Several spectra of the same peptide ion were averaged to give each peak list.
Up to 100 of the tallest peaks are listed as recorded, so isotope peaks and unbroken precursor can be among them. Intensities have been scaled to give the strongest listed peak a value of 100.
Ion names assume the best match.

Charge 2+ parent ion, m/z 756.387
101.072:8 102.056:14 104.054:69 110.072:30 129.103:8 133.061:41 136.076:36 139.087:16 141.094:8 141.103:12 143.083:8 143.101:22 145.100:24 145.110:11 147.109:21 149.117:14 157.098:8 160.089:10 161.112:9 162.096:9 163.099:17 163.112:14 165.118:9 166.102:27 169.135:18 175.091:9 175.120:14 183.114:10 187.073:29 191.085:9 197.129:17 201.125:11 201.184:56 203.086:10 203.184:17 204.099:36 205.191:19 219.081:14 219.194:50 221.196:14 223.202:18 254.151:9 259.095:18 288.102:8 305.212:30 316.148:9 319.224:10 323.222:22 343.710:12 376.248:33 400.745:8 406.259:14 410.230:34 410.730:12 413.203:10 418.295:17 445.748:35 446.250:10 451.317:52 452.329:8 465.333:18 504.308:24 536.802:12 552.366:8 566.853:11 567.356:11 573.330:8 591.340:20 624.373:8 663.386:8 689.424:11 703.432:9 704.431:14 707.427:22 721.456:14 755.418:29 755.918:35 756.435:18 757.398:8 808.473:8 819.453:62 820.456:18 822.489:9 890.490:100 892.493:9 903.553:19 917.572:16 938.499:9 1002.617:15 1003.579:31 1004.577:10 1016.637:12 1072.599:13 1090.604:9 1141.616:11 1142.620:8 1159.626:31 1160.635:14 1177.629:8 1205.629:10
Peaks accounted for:
890.49	b6
104.05	imm(M)
819.45	b5
133.06	y1
204.10	y2
376.25	b1
1159.63	b9-H2O
1003.58	b7
305.21	cleaved tag
187.07	y2-NH3
504.31	b2
591.34	b3
820.46	b5 iso1
704.43	b4
1160.64	b9-H2O iso1
1072.60	b8-H2O
1004.58	b7 iso1
316.15	internal SLD
1090.60	b8
1177.63	b9
573.33	b3-H2O
101.07	imm(Q)
Peptide candidates:
1. (itraq8)-AQSLDALSSMAN (0.99)
PTMs: an iTRAQ 8-plex tag on the N-terminus
Bonds covered: 11 of 11
Residues whose order the peaks leave open: none

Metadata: The biological material was derived from Escherichia coli. Acquired with HCD fragmentation.